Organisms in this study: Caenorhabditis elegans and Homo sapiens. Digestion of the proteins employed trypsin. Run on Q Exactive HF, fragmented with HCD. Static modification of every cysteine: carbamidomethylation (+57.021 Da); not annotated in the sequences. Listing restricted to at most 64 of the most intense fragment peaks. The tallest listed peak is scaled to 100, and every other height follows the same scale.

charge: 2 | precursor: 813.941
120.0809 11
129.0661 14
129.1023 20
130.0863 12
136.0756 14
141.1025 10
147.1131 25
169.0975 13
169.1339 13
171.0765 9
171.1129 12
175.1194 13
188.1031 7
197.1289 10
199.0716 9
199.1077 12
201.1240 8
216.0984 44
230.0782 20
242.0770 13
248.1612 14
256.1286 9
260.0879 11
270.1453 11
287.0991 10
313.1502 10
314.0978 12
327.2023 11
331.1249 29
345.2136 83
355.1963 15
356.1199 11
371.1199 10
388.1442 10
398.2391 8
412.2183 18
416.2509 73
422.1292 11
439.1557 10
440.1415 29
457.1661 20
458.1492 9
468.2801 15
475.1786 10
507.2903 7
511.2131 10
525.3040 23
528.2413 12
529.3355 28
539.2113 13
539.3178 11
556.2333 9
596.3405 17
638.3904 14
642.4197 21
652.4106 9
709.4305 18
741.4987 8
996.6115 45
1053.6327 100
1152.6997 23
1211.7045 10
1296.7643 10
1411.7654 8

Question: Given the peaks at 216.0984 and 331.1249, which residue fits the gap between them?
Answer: Observed difference: 115.0265. Matching residue: aspartate (D). Residue mass: 115.0269.

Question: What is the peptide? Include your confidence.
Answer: TNDGSVGPSAVIIAPTK
Posterior probability: 99%

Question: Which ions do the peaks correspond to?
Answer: 147.1131 (y(1)), 248.1612 (y(2)), 345.2136 (y(3)), 416.2509 (y(4)), 529.3355 (y(5)), 642.4197 (y(6)), 996.6115 (y(10)), 1053.6327 (y(11)), 1152.6997 (y(12)), 1296.7643 (y(14)), 216.0984 (b(2)), 331.1249 (b(3)), 388.1442 (b(4)), 475.1786 (b(5)), 129.1023 (y(1)-H2O), 130.0863 (y(1)-NH3), 327.2023 (y(3)-H2O), 398.2391 (y(4)-H2O), 199.0716 (b(2)-NH3), 314.0978 (b(3)-NH3), 371.1199 (b(4)-NH3), 457.1661 (b(5)-H2O), 458.1492 (b(5)-NH3), 556.2333 (b(6)-H2O), 188.1031 (a(2)), 141.1025 (int. AP-CO), 169.0975 (int. AP), 171.1129 (int. AV), 199.1077 (int. PT), 230.0782 (int. ND), 242.0770 (int. DGS-H2O), 256.1286 (int. PSA), 260.0879 (int. DGS), 270.1453 (int. APT), 287.0991 (int. NDG), 313.1502 (int. GPSA), 355.1963 (int. PSAV), 468.2801 (int. PSAVI)

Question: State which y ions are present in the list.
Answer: y1, y2, y3, y4, y5, y6, y10, y11, y12 and y14.